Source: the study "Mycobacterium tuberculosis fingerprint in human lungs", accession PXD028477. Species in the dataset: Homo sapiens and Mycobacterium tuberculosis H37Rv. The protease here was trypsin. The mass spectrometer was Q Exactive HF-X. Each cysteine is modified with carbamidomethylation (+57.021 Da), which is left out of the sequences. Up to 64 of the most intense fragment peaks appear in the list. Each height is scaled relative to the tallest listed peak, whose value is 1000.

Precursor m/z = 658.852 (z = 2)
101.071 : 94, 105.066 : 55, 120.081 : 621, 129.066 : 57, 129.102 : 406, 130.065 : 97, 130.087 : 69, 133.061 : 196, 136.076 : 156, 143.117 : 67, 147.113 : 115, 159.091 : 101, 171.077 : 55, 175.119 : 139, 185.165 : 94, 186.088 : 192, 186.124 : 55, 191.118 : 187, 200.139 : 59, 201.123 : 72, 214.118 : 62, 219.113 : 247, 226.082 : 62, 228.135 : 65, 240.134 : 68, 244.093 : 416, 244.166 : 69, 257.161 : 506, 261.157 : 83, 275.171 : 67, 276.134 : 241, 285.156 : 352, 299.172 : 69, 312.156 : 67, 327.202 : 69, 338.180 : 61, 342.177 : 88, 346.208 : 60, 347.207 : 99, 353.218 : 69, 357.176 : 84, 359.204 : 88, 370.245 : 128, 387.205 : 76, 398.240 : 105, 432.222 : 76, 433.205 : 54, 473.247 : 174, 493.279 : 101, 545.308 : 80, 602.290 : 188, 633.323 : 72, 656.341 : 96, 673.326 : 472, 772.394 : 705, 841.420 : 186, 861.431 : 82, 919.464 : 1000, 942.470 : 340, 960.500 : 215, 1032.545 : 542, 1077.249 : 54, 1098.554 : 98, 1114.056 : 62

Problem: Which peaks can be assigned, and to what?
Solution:
a2: 101.071
imm. F: 120.081
b2: 129.066
y1: 175.119
b3: 186.088
int GGV: 214.118
int EN-H2O: 226.082
int EN: 244.093
a4: 257.161
b4: 285.156
int GGVL: 327.202
y3-NH3: 342.177
y3: 359.204
a5: 370.245
b5: 398.240
y4: 473.247
b6: 545.308
y5: 602.290
y6: 673.326
y7: 772.394
y8: 919.464
y9: 1032.545

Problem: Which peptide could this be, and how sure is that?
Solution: AGGVLFVAENPSR
Assignment confidence: 99%

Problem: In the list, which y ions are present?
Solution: y1, y3, y4, y5, y6, y7, y8 and y9.

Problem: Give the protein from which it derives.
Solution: Proteasome subunit alpha (prcA, P9WHU1, Mycobacterium tuberculosis), residues 36 to 48.

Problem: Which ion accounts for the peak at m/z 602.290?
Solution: Ion y5 is the peak at m/z 602.290: the last 5 residues (ENPSR), charge 1+.